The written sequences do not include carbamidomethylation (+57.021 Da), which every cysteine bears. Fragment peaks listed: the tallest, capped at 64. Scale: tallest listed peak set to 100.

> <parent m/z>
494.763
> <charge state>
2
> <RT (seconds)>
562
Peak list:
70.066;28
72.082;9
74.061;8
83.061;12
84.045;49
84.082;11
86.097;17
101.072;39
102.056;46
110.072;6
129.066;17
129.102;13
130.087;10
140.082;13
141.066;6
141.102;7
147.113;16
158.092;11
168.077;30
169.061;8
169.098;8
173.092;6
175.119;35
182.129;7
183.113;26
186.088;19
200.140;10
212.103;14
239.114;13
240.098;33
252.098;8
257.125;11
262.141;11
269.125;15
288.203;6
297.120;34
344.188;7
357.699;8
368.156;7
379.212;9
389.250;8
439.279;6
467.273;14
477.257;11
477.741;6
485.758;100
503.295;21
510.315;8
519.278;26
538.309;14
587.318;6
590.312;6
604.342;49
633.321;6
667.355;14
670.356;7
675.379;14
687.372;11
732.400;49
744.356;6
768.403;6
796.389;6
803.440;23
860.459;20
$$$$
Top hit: QGAGATNTLR
Estimated confidence: 99%
Formula: C39H69N15O15
Theoretical neutral mass: 987.5098 Da
Intensity explained: 60%
Cleavages seen: 9 of 9
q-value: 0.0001
Precursor neutral mass: 987.511 Da
Order taken from the database: none
Assignments: 74.061 Imm-T; 84.045 Imm-Q-NH3; 86.097 Imm-L/I; 101.072 a1+; 129.066 int(GA); 158.092 a2+; 168.077 b2-H2O+; 169.061 b2-NH3+; 173.092 int(AT); 175.119 y1+; 186.088 b2+; 239.114 b3-H2O+; 240.098 b3-NH3+; 257.125 b3+; 288.203 y2+; 297.120 b4-NH3+; 357.699 y7-H2O++; 368.156 b5-NH3+; 389.250 y3+; 485.758 prec-H2O++; 503.295 y4+; 587.318 y5-NH3+; 604.342 y5+; 675.379 y6+; 732.400 y7+; 796.389 b9-H2O+; 803.440 y8+; 860.459 y9+

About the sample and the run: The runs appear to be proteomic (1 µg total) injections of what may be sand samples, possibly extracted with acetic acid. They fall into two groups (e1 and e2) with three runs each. Enzyme: trypsin. Fragmentation: HCD.